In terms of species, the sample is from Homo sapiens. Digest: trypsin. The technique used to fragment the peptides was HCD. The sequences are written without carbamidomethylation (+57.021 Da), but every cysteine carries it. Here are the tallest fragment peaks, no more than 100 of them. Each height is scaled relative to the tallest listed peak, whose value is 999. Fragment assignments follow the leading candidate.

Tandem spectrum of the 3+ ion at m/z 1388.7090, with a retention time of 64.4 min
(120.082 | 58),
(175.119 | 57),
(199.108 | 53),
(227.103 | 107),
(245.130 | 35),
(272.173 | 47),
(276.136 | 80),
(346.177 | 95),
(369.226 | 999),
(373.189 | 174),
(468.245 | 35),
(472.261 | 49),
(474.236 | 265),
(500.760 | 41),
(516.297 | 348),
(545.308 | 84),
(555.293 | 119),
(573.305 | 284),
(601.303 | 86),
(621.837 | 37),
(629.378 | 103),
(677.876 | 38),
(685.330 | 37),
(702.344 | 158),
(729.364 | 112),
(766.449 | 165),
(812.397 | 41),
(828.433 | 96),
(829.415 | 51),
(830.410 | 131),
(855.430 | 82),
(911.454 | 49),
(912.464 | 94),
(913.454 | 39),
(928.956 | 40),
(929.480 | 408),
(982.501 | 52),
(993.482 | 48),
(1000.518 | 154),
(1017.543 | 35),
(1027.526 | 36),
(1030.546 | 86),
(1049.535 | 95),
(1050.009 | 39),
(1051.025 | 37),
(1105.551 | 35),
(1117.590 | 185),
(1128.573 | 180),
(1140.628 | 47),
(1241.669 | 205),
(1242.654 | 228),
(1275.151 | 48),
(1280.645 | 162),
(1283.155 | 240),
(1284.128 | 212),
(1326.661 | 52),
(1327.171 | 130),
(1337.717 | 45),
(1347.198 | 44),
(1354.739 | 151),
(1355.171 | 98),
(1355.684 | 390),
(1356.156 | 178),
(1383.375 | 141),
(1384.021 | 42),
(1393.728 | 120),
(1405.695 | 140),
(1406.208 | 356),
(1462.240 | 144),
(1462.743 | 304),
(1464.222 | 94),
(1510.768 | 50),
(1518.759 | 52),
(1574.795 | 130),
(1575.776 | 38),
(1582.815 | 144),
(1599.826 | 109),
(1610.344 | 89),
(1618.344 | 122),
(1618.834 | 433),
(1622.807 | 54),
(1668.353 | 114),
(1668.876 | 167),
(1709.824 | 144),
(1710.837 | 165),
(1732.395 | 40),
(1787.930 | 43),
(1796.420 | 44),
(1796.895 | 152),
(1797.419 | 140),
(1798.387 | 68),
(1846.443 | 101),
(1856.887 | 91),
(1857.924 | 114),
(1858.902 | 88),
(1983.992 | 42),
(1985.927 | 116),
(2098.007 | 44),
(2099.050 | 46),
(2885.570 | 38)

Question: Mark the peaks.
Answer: 120.082 = imm. F, 175.119 = y1, 199.108 = b2, 227.103 = internal PE, 245.130 = internal PF, 272.173 = y2, 276.136 = internal FQ, 346.177 = b3, 369.226 = y3, 373.189 = internal PFQ, 468.245 = internal PELQ, 474.236 = b4, 516.297 = y4, 545.308 = a5, 555.293 = b5-H2O, 573.305 = b5, 601.303 = internal PFQVE, 629.378 = y5, 685.330 = b6-NH3, 702.344 = b6, 729.364 = internal PFQVEQ, 766.449 = y6, 812.397 = b7-H2O, 830.410 = b7, 855.430 = y14²⁺, 911.454 = b8-H2O, 912.464 = b8-NH3, 928.956 = y15²⁺, 929.480 = b8, 982.501 = b9-H2O, 1000.518 = b9, 1030.546 = y8, 1049.535 = y17²⁺, 1117.590 = y9, 1128.573 = b10, 1241.669 = b11, 1280.645 = y10, 1283.155 = y21²⁺, 1326.661 = y22²⁺, 1327.171 = y22²⁺ iso1, 1337.717 = b12-NH3, 1354.739 = b12, 1355.171 = y23²⁺, 1393.728 = y11, 1405.695 = y24²⁺, 1406.208 = y24²⁺ iso1, 1462.240 = y25²⁺, 1462.743 = y25²⁺ iso1, 1518.759 = y26²⁺, 1582.815 = y27²⁺, 1599.826 = b15, 1618.344 = y28²⁺, 1618.834 = y28²⁺ iso1, 1622.807 = y13, 1709.824 = y14, 1710.837 = y14 iso1, 1787.930 = y31-NH3²⁺, 1796.420 = y31²⁺, 1856.887 = y15

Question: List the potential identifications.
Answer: {"TPFQVEQVAQLLTGSPELQLQFSNDIYSTYHLFPPR": "confident"}

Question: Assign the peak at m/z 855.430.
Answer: m/z 855.430 represents y14²⁺, namely the last 14 residues (SNDIYSTYHLFPPR), charge 2+.

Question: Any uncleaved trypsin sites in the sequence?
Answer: Missed sites: 0.

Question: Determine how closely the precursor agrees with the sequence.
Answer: Calculation gives m/z 1388.7074, hence an error of +1.1 ppm.

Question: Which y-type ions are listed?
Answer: y1, y2, y3, y4, y5, y6, y8, y9, y10, y11, y13, y14, y15, y17, y21, y22, y23, y24, y25, y26, y27, y28 and y31.